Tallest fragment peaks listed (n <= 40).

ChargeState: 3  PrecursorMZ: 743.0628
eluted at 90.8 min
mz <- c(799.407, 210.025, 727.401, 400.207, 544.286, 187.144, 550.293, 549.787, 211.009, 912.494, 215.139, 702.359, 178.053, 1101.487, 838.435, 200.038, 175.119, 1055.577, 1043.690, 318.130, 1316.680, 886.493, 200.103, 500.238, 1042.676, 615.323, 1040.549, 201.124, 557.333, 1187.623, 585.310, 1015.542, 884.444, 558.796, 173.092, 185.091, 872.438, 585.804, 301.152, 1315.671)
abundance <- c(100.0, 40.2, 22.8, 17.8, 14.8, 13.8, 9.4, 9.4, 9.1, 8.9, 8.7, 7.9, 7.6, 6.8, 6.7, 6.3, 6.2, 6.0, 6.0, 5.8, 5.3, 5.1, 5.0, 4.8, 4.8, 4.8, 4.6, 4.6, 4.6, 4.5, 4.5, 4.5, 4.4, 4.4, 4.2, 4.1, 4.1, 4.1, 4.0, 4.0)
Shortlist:
* TLDKVSLEETAQLPSAPQGSR [fairly confident, 90%]
Mods: none; Molecular formula: C94H159N27O35; Calculated mass: 2226.1492 Da; Mass error: +7.8 ppm; Cleavages seen: 12 of 20; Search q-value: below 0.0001; Source protein: Partner of Y14 and mago (PYM1, Q9BRP8); Stretches of unproven order: T1-L2, D3-V5, S6-E8, P17-S20
Peak identities: internal-TA 173.092; y1 175.119; internal-PS 185.091; a2 187.144; internal-AQ 200.103; internal-SL 201.124; b2 215.139; internal-TAQ 301.152; y8++ 400.207; y5 544.286; b10-H2O++ 549.787; b10-H2O++ isotope 550.293; b5 557.333; b10++ 558.796; b11-H2O++ 585.310; b11-NH3++ 585.804; y6 615.323; y7 702.359; y8 799.407; b8 886.493; y9 912.494; b9 1015.542; y10 1040.549; b11 1187.623; b12 1315.671; b12 isotope 1316.680

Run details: The specimen is from Homo sapiens. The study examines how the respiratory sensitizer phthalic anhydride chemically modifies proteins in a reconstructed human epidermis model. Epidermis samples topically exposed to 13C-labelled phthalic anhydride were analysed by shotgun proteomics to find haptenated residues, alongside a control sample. Recorded for this sample: material: reconstructed human epidermis. Digested with trypsin. Instrument | Q Exactive HF.